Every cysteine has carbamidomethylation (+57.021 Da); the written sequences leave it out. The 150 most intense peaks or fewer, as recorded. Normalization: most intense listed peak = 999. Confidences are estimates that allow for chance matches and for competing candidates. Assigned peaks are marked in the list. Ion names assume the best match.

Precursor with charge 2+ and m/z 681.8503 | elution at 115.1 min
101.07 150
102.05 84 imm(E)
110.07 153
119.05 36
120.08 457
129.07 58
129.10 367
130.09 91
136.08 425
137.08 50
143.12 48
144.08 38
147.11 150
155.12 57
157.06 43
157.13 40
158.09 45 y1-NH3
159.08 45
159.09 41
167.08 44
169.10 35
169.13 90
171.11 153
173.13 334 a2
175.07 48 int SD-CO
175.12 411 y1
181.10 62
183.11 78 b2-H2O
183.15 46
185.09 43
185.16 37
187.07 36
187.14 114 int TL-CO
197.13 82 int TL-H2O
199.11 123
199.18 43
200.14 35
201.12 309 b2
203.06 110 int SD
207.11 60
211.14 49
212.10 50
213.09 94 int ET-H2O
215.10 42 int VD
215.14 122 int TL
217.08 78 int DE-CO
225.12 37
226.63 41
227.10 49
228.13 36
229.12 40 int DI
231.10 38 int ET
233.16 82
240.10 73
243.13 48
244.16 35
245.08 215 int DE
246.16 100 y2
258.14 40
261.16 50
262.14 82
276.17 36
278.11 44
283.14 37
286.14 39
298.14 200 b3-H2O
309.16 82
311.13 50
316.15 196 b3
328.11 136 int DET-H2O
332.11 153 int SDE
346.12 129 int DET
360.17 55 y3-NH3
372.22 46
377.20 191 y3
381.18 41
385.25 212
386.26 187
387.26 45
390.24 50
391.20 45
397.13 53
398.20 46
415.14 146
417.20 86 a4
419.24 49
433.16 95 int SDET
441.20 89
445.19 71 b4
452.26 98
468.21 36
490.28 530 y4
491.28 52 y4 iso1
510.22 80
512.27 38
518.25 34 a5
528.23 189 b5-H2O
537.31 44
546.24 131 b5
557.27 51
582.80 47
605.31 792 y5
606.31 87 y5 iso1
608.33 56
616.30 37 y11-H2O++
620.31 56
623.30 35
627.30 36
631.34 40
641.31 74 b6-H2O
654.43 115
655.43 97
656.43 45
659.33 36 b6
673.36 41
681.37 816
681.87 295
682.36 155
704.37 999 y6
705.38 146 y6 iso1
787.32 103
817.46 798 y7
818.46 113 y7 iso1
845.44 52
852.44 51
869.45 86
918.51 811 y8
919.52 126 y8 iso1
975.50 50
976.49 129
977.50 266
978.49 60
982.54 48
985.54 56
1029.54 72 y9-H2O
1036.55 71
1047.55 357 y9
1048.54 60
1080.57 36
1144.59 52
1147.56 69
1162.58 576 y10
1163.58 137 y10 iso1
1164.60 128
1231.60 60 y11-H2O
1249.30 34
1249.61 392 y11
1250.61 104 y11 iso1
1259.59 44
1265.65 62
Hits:
* LSDETLVDIMAR (confidence 0.99)
Modifications: none; Calculated monoisotopic mass: 1361.6861 Da; Mass error: -0.0 ppm; Matched intensity: 54%; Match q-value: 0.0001; From protein: Hexokinase HKDC1 (Hkdc1, Q91W97); Protein positions: 31-42; Protein's organism: Mus musculus; Precursor neutral mass: 1361.686 Da; Order not fixed by the main ion series: none

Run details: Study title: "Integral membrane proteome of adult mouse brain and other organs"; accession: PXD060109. In terms of species, the sample is from Mus musculus. The sample: genotype: wild type; material: intestine; extract: integral membrane fraction (carbonate-extracted); time: adult. The proteins were cleaved with trypsin.